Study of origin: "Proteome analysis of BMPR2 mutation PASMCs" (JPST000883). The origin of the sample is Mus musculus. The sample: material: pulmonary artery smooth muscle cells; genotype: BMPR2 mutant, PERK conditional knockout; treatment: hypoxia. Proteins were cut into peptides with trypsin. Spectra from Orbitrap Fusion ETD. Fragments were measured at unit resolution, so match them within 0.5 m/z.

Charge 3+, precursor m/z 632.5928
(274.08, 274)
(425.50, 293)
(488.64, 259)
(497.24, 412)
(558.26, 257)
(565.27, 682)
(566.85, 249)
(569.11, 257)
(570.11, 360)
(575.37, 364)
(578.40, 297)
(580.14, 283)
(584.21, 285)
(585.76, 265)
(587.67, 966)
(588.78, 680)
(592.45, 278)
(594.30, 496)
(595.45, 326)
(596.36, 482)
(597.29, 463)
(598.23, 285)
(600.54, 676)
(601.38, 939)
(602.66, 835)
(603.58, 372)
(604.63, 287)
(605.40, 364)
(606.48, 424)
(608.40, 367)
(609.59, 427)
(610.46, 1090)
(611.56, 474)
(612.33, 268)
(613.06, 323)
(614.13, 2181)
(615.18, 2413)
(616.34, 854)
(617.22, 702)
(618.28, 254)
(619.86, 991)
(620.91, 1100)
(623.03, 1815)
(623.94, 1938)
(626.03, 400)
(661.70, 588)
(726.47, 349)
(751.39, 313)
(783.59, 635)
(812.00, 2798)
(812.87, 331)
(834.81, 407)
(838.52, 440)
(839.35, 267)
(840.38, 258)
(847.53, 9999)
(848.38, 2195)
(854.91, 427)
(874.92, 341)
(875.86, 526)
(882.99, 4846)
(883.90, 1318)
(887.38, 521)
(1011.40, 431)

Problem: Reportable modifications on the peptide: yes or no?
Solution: Yes. Modification list: carbamidomethylation on C11.

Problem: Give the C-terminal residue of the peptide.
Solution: That is lysine (K).

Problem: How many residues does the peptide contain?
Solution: The peptide is 17 residues long.

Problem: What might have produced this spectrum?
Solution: MAAGNENEDDC(cam)WNGKGK
Est. probability: 0.99

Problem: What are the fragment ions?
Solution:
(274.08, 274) b_3
(425.50, 293) ?
(488.64, 259) ?
(497.24, 412) ?
(558.26, 257) ?
(565.27, 682) ?
(566.85, 249) ?
(569.11, 257) ?
(570.11, 360) ?
(575.37, 364) ?
(578.40, 297) ?
(580.14, 283) ?
(584.21, 285) ?
(585.76, 265) ?
(587.67, 966) ?
(588.78, 680) ?
(592.45, 278) ?
(594.30, 496) ?
(595.45, 326) ?
(596.36, 482) ?
(597.29, 463) ?
(598.23, 285) ?
(600.54, 676) ?
(601.38, 939) ?
(602.66, 835) ?
(603.58, 372) ?
(604.63, 287) ?
(605.40, 364) ?
(606.48, 424) ?
(608.40, 367) ?
(609.59, 427) ?
(610.46, 1090) ?
(611.56, 474) ?
(612.33, 268) ?
(613.06, 323) ?
(614.13, 2181) ?
(615.18, 2413) ?
(616.34, 854) ?
(617.22, 702) ?
(618.28, 254) ?
(619.86, 991) ?
(620.91, 1100) ?
(623.03, 1815) ?
(623.94, 1938) ?
(626.03, 400) ?
(661.70, 588) ?
(726.47, 349) y_12 2+
(751.39, 313) ?
(783.59, 635) ?
(812.00, 2798) y_14 2+
(812.87, 331) ?
(834.81, 407) ?
(838.52, 440) ?
(839.35, 267) ?
(840.38, 258) ?
(847.53, 9999) y_15 2+
(848.38, 2195) ?
(854.91, 427) ?
(874.92, 341) ?
(875.86, 526) ?
(882.99, 4846) y_16 2+
(883.90, 1318) ?
(887.38, 521) ?
(1011.40, 431) ?

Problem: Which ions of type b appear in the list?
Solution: b3.

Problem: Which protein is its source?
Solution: Glypican-4 (Gpc4, P51655), residues 413 to 429.

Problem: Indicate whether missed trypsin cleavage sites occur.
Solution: 1: after K15.